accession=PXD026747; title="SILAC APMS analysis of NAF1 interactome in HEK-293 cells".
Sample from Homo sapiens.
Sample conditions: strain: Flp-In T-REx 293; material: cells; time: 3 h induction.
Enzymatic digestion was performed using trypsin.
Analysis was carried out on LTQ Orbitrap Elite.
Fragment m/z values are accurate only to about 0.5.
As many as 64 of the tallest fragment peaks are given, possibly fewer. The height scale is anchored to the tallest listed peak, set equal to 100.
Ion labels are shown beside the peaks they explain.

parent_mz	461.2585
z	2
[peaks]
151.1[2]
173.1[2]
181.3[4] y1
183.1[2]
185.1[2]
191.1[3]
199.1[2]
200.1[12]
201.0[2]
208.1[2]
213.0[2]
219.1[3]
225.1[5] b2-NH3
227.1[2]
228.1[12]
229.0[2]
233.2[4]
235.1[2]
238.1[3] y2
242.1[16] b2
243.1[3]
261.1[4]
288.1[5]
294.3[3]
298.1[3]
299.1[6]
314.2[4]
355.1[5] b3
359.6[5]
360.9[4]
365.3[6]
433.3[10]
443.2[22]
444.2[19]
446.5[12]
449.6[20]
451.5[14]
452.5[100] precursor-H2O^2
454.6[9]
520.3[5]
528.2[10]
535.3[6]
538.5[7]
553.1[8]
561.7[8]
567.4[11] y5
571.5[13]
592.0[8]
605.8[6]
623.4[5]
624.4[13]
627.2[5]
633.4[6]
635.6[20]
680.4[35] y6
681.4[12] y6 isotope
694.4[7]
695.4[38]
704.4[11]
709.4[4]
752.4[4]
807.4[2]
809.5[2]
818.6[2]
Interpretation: LQIDVDGR[Label:13C(6)] [95%]
Chemical formula: C32[13C]6H66N12O14; Error: +0.2 ppm; Intensity explained: 32%; Backbone bonds with an ion: 4 of 7; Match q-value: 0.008; Protein: RNA cytosine C(5)-methyltransferase NSUN2 (NSUN2, Q08J23); Protein positions: 249-256; Protein's organism: Homo sapiens; Order taken from the database: L1-Q2, D4-D6